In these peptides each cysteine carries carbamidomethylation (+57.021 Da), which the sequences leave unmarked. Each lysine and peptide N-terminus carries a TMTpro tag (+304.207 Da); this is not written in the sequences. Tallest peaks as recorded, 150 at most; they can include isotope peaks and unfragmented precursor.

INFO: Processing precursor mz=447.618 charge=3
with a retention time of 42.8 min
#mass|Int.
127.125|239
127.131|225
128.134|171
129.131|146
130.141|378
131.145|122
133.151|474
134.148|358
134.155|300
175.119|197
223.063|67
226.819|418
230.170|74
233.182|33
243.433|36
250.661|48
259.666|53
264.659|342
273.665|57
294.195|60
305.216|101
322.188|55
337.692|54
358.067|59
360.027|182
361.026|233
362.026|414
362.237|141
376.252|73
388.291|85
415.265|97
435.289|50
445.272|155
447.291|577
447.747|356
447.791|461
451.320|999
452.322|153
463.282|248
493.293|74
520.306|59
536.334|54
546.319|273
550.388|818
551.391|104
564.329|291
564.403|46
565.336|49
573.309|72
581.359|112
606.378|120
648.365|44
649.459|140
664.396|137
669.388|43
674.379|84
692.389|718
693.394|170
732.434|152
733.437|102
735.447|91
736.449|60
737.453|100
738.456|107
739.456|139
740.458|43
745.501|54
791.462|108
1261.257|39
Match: GTTQVVK
ID confidence: firm
PTMs: only the fixed ones | Molecular formula: C47[13C]14H107N11[15N]4O17 | Explained intensity: 57% | Precursor neutral mass: 1339.832 Da | Order not shown by the fragments: none
Peaks accounted for: 451.32 = y1, 550.39 = y2, 649.46 = y3, 362.24 = b1, 463.28 = b2, 564.33 = b3, 692.39 = b4, 791.46 = b5, 445.27 = b2-18, 546.32 = b3-18, 674.38 = b4-18, 435.29 = a2, 536.33 = a3, 664.40 = a4, 305.22 = whole tag, 127.13 = tag reporter, 127.13 = tag reporter, 128.13 = tag reporter, 129.13 = tag reporter, 130.14 = tag reporter, 131.15 = tag reporter, 133.15 = tag reporter, 134.15 = tag reporter, 134.16 = tag reporter, 452.32 = y1 M+1, 551.39 = y2 M+1, 565.34 = b3 M+1, 693.39 = b4 M+1

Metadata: Enzyme: trypsin. Tandem mass spectra were obtained on Orbitrap Fusion Lumos.